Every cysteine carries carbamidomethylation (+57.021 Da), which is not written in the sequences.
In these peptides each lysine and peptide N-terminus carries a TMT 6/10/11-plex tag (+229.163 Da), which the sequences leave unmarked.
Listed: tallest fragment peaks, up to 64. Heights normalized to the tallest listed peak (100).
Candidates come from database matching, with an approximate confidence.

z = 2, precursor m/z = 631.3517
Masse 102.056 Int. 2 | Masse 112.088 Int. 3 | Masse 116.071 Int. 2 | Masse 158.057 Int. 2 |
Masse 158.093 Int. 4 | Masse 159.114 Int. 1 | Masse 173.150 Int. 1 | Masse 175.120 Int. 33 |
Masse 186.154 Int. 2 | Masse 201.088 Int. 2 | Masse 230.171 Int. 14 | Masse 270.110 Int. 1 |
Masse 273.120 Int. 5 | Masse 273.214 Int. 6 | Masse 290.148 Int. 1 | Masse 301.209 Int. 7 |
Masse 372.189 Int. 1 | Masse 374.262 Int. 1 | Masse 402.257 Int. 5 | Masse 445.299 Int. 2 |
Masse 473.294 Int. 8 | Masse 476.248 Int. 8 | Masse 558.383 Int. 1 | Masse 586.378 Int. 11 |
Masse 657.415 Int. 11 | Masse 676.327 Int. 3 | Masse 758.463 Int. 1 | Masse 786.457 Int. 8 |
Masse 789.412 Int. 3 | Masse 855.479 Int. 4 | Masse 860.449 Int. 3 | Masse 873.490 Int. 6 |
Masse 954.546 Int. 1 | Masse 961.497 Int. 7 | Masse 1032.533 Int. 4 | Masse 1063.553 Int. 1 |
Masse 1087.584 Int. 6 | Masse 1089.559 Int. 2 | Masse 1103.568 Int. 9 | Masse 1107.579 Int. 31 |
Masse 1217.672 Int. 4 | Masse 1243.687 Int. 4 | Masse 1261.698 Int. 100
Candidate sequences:
- ATALAESVDR (confidence 99%)
Modified residues: only the fixed ones; Chemical formula: C50[13C]4H93N14[15N]O19; Precursor mass error: +0.9 ppm; Explained intensity: 81%; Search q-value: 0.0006; Species: Cupriavidus necator; Neutral mass: 1260.689 Da; Residues whose order the peaks leave open: none
Peak labels: 175.120 -> y1, 290.148 -> y2, 476.248 -> y4, 676.327 -> y6, 789.412 -> y7, 860.449 -> y8, 961.497 -> y9, 301.209 -> b1, 402.257 -> b2, 473.294 -> b3, 586.378 -> b4, 657.415 -> b5, 786.457 -> b6, 873.490 -> b7, 1087.584 -> b9, 158.093 -> y1-NH3, 273.120 -> y2-NH3, 372.189 -> y3-NH3, 855.479 -> b7-H2O, 954.546 -> b8-H2O, 273.214 -> a1, 374.262 -> a2, 445.299 -> a3, 558.383 -> a4, 758.463 -> a6, 1261.698 -> precursor, 201.088 -> int AE, 102.056 -> imm. E, 112.088 -> imm. R-NH3, 230.171 -> intact tag

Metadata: The analysed material came from Cupriavidus necator H16. The proteins were cleaved with trypsin. The data come from Q Exactive. Fragment m/z values are singly charged equivalents where a charge could be assigned, and as recorded otherwise.